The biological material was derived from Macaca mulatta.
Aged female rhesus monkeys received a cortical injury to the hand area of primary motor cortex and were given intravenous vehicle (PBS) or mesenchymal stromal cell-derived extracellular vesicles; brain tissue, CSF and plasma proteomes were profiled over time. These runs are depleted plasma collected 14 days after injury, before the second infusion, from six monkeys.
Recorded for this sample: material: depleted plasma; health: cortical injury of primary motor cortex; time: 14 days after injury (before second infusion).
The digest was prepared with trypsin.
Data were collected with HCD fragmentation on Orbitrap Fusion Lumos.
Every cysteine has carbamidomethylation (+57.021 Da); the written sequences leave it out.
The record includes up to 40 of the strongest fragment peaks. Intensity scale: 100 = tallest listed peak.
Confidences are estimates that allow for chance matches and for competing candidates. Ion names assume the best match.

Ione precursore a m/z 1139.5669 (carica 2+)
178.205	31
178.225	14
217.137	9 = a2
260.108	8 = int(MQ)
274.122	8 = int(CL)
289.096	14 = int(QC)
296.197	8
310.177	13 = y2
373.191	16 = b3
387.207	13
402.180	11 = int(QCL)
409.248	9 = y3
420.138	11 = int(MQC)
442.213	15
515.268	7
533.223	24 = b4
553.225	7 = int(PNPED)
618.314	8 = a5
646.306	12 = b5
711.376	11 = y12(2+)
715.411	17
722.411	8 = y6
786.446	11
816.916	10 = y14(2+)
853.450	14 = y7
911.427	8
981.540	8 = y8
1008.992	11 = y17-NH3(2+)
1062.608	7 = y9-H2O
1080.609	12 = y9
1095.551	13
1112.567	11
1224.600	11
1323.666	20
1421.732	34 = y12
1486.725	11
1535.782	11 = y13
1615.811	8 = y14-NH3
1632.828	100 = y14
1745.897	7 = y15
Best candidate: LMQCLPNPEDVKMALEVYK
P(correct): 0.99
Matched intensity: 67%
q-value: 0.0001
Order not fixed by the main ion series: L1-Q3, P8-D10, A14-E16, Y18-K19